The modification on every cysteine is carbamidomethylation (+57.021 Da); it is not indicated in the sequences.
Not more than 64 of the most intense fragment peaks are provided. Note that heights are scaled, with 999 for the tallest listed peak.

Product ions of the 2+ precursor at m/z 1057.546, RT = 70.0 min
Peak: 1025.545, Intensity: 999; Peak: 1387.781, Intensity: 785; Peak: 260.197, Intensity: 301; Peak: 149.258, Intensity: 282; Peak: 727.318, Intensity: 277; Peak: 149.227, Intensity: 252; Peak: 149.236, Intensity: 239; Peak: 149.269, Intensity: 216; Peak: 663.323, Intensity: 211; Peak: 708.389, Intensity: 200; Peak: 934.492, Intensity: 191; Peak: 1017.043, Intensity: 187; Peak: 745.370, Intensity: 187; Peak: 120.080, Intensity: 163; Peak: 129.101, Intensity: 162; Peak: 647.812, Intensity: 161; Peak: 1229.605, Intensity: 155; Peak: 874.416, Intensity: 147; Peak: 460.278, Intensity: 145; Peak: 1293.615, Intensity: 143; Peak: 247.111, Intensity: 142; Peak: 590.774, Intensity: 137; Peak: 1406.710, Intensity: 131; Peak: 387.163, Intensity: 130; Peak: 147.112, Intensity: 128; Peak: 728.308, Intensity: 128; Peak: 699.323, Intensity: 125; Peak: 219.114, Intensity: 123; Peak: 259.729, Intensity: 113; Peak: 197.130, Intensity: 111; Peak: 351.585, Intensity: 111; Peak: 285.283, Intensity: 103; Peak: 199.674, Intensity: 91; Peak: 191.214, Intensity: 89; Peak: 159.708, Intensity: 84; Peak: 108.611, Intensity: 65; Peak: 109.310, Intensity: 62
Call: M[Oxidation]VSAANHPNIELITFAEIK, probable, 90%
Mods: oxidation on M1 | Molecular formula: C94H152N24O29S | Monoisotopic mass: 2113.0878 Da | Cleavages seen: 8 of 18 | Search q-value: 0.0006 | Taxon: Methanococcus maripaludis | Observed mass: 2113.077 Da | Order taken from the database: M1-V2, S3-H7, P8-E11, T14-F15, A16-E17
Interpreted peaks:
Peak: 1025.545, Intensity: 999 (parent-CH4SO(2+)); Peak: 1387.781, Intensity: 785 (y12); Peak: 260.197, Intensity: 301 (y2); Peak: 149.258, Intensity: 282 (?); Peak: 727.318, Intensity: 277 (b7); Peak: 149.227, Intensity: 252 (?); Peak: 149.236, Intensity: 239 (?); Peak: 149.269, Intensity: 216 (?); Peak: 663.323, Intensity: 211 (b7-CH4SO); Peak: 708.389, Intensity: 200 (y6); Peak: 934.492, Intensity: 191 (y17(2+)); Peak: 1017.043, Intensity: 187 (?); Peak: 745.370, Intensity: 187 (b14-H2O(2+)); Peak: 120.080, Intensity: 163 (imm. F); Peak: 129.101, Intensity: 162 (y1-H2O); Peak: 647.812, Intensity: 161 (?); Peak: 1229.605, Intensity: 155 (?); Peak: 874.416, Intensity: 147 (b9-CH4SO); Peak: 460.278, Intensity: 145 (y4); Peak: 1293.615, Intensity: 143 (b12); Peak: 247.111, Intensity: 142 (b2); Peak: 590.774, Intensity: 137 (b11(2+)); Peak: 1406.710, Intensity: 131 (b13); Peak: 387.163, Intensity: 130 (b4-H2O); Peak: 147.112, Intensity: 128 (y1); Peak: 728.308, Intensity: 128 (?); Peak: 699.323, Intensity: 125 (a7); Peak: 219.114, Intensity: 123 (a2); Peak: 259.729, Intensity: 113 (?); Peak: 197.130, Intensity: 111 (?); Peak: 351.585, Intensity: 111 (?); Peak: 285.283, Intensity: 103 (?); Peak: 199.674, Intensity: 91 (?); Peak: 191.214, Intensity: 89 (?); Peak: 159.708, Intensity: 84 (?); Peak: 108.611, Intensity: 65 (?); Peak: 109.310, Intensity: 62 (?)

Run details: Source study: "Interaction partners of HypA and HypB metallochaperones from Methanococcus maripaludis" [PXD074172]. Organism of origin: Methanococcus maripaludis. Recorded for this sample: material: Strep-Tactin affinity-purified protein complexes. Digested with trypsin. MS used: Orbitrap Fusion Lumos.